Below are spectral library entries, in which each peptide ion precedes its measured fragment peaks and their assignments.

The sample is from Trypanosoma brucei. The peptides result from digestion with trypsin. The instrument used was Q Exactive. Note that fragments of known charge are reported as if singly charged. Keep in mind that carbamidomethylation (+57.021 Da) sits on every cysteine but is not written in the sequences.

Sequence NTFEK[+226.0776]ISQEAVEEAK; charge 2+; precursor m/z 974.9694
101.072	4	Q immonium
120.081	25	F immonium
129.103	14	y1-H2O
130.087	5	y1-NH3
136.076	14	?
147.113	10	y1
175.119	7	?
188.104	7	a2
197.129	5	?
200.140	4	y2-H2O
201.124	6	y2-NH3
216.099	17	b2
218.150	18	y2
221.129	13	?
226.119	7	?
227.085	5	?
268.165	5	?
293.114	4	?
310.159	71	?
329.182	11	y3-H2O
347.193	12	y3
363.169	7	b3
421.179	4	?
458.227	8	y4-H2O
466.211	10	EK[+226.0776]-H2O internal
476.236	28	y4
484.224	10	EK[+226.0776] internal
575.305	15	y5
597.304	4	EK[+226.0776]I internal
613.280	6	FEK[+226.0776]-H2O internal
631.294	16	FEK[+226.0776] internal
646.343	20	y6
713.435	11	?
722.604	4	?
775.385	20	y7
800.444	7	?
800.764	5	?
828.370	6	b5-H2O
829.359	9	b5-NH3
846.382	18	b5
867.433	8	y13++
873.461	6	?
874.481	9	?
875.465	4	?
886.415	5	y8-NH3
890.946	4	?
903.448	7	y8
924.450	4	?
941.455	5	b6-H2O
942.447	5	b6-NH3
943.455	6	b6-NH3 M+1
959.454	9	?
990.476	100	y9
992.497	12	?
1085.554	5	y10-H2O
1103.559	48	y10
1105.542	5	?
1122.536	19	?
1124.522	5	?
1415.624	4	?
1457.728	11	y11
1457.740	12	?
1734.829	4	?
1948.938	5	precursor
ID confidence: probable

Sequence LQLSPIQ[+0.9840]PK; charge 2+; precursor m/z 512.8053
101.071	5	Q immonium
102.055	3	?
110.072	2	?
120.081	5	?
129.066	2	?
129.102	17	y1-H2O
130.086	2	y1-NH3
131.118	70	?
134.045	3	?
136.076	12	?
147.113	9	y1
175.119	4	?
183.150	14	PI-CO internal
185.092	2	SP internal
185.165	4	?
197.129	6	?
201.124	4	LS internal
208.097	15	?
211.145	12	PI internal
213.160	2	?
214.155	12	a2
215.139	4	IQ[+0.9840]-CO internal
224.140	2	b2-H2O
225.123	33	b2-NH3
226.155	10	y2-H2O
242.150	91	b2
243.133	2	IQ[+0.9840] internal
244.166	76	y2
280.166	4	LSP-H2O internal
298.177	8	LSP internal
304.162	5	?
312.156	4	?
329.181	2	QLS internal
335.691	3	y6++
339.204	5	?
340.187	33	PIQ[+0.9840] internal
355.197	27	y3-H2O
355.235	4	b3
373.208	8	y3
383.266	3	?
409.208	4	?
411.258	4	LSPI internal
426.234	2	QLSP internal
427.219	17	SPIQ[+0.9840] internal
433.203	4	?
486.292	2	y4
494.297	6	?
522.294	7	b5-NH3
540.304	16	?
546.287	6	?
582.359	6	?
583.346	64	y5
650.350	5	?
652.364	4	y6-H2O
668.358	2	?
669.397	5	?
670.378	53	y6
685.398	2	?
765.450	8	y7-H2O
782.477	8	?
783.462	100	y7
893.509	20	y8-H2O
894.493	21	y8-NH3
911.518	9	y8
ID confidence: confident